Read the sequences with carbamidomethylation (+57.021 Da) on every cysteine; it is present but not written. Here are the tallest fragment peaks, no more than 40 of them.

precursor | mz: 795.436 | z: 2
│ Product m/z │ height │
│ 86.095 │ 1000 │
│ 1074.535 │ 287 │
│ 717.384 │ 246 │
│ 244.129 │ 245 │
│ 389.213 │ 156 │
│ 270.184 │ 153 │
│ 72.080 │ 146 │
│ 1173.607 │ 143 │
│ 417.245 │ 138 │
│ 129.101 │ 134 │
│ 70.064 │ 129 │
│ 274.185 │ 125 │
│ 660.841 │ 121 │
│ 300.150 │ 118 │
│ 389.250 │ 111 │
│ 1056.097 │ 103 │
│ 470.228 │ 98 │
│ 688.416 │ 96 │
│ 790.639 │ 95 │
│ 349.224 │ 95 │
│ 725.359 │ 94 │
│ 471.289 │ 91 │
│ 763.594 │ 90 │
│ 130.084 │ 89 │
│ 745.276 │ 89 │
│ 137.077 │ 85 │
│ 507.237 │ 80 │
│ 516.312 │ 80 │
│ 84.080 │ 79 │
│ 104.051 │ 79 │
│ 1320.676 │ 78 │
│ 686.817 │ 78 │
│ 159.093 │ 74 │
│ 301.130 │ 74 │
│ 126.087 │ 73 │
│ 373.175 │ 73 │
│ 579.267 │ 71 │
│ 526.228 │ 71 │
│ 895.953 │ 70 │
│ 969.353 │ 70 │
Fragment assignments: 274.185 y2 +VR | 389.213 y3 +D | 717.384 y6 +NTL | 1074.535 y9 +DEI | 1173.607 y10 +V | 1320.676 y11 +F | 660.841 y11^2+ | 270.184 b3 +GVL | 417.245 b4 +F | 516.312 b5 +V | 129.101 a2 | 389.250 a4 | 72.080 immonium V | 86.095 immonium L/I
Sequence: GVLFVDEINTLDVR
Probability: 90%
PTMs: none
Formula: C71H116N18O23
Monoisotopic mass: 1588.8461 Da
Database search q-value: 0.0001
Protein match: Archaeal Lon protease (lonB, I3R2K5)

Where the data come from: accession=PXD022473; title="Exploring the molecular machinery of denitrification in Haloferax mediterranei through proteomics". Taxon: Haloferax mediterranei ATCC 33500. Recorded for this sample: strain: R-4 (ATCC 33500); material: membrane fraction (detergent micelles); genotype: wild type; treatment: anaerobic with 50 mM nitrate (denitrifying); time: 6 days anaerobic incubation; medium: 20% salt water with 0.5% yeast extract; extract: Triton X-100 solubilised membrane proteins; method: reversed-phase peptide LC, positive ESI QTOF, Auto MS/MS. Peptides were produced with trypsin as the protease. Dissociation method: CID.